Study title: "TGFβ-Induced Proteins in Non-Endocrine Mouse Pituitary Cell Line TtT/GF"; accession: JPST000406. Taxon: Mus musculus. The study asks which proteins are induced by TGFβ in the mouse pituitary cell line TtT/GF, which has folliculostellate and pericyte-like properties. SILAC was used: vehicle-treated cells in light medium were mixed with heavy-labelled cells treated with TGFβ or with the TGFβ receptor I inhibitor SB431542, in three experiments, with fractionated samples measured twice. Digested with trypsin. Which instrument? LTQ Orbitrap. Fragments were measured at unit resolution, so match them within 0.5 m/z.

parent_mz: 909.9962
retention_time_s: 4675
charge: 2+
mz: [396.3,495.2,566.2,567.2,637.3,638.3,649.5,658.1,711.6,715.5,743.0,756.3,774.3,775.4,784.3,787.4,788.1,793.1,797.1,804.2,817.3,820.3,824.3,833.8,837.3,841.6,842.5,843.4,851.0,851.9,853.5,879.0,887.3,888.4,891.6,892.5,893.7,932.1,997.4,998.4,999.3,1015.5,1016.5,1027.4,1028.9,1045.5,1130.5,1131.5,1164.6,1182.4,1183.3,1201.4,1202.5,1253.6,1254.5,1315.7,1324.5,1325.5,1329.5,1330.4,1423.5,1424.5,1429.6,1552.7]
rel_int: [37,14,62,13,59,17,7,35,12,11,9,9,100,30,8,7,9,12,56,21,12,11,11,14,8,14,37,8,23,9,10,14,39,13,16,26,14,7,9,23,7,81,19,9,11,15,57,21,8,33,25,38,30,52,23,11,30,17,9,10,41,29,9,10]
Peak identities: 396.3 -> y4 | 495.2 -> y5 +V | 566.2 -> y6 +A | 637.3 -> y7 +A | 774.3 -> y8 +H | 887.3 -> y9 +L | 1015.5 -> y10 +Q | 1130.5 -> y11 +D | 1201.4 -> y12 +A | 658.1 -> y13++ +L | 1429.6 -> y14 +D | 715.5 -> y14++ | 797.1 -> y15++ +Y | 853.5 -> y16++ +L | 804.2 -> b7 | 932.1 -> b8 +Q | 1045.5 -> b9 +L | 1182.4 -> b10 +H | 1253.6 -> b11 +A | 1324.5 -> b12 +A | 1423.5 -> b13 +V | 756.3 -> y8-H2O | 997.4 -> y10-H2O | 998.4 -> y10-NH3 | 787.4 -> b7-NH3 | 1027.4 -> b9-H2O | 1164.6 -> b10-H2O | 567.2 -> y6 iso1 | 638.3 -> y7 iso1 | 775.4 -> y8 iso1 | 888.4 -> y9 iso1 | 999.3 -> y10-NH3 iso1 | 1016.5 -> y10 iso1 | 1131.5 -> y11 iso1 | 1183.3 -> b10 iso1 | 1202.5 -> y12 iso1 | 1254.5 -> b11 iso1 | 1325.5 -> b12 iso1 | 1424.5 -> b13 iso1
Best candidate: LLYDLADQLHAAVGASR[+6.0201]
ID confidence: 0.99
PTMs: a heavy SILAC label on R17
Error: +2.6 ppm
Matched intensity: 77%
Backbone bonds with an ion: 13 of 16
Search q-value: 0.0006
Protein: Electron transfer flavoprotein subunit alpha, mitochondrial (Etfa, Q99LC5)
Species: Mus musculus